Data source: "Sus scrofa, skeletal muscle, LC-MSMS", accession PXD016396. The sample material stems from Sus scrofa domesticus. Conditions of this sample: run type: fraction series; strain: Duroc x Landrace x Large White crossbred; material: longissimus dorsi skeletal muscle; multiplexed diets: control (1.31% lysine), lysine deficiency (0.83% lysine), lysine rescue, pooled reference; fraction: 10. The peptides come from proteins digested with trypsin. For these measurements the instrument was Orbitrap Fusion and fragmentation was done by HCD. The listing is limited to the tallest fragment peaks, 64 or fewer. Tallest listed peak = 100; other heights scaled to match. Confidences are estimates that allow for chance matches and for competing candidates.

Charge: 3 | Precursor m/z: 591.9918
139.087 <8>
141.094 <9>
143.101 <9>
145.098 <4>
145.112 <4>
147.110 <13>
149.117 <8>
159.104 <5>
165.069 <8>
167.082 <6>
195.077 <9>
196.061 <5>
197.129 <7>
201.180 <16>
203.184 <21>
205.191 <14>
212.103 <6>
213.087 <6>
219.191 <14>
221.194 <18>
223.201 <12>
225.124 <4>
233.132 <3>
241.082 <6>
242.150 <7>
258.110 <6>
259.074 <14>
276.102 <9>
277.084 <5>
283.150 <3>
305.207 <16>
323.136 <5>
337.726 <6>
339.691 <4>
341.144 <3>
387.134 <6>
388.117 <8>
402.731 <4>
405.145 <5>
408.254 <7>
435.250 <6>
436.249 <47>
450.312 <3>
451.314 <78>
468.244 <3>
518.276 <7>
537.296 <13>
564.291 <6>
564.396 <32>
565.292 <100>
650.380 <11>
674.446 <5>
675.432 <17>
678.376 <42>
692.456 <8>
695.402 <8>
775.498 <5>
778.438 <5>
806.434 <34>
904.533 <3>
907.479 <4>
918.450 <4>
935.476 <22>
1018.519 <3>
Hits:
- [iTRAQ8plex]-MEIQEM[Oxidation]QLK[iTRAQ8plex]: low
- [iTRAQ8plex]-MELQEM[Oxidation]QLK[iTRAQ8plex]: low
The I/L forms fit the peaks equally well.
Peak identities (first sequence):
- 242.150: int IQ
- 259.074: int EM[Oxidation]-H2O
- 276.102: int M[Oxidation]Q
- 277.084: int EM[Oxidation]
- 408.254: a1
- 436.249: b1
- 451.314: y1
- 537.296: a2
- 564.396: y2
- 565.292: b2
- 650.380: a3
- 674.446: y3-H2O
- 675.432: y3-NH3
- 678.376: b3
- 692.456: y3
- 775.498: y4-CH4SO
- 778.438: a4
- 806.434: b4
- 904.533: y5-CH4SO
- 907.479: a5
- 918.450: b5-NH3
- 935.476: b5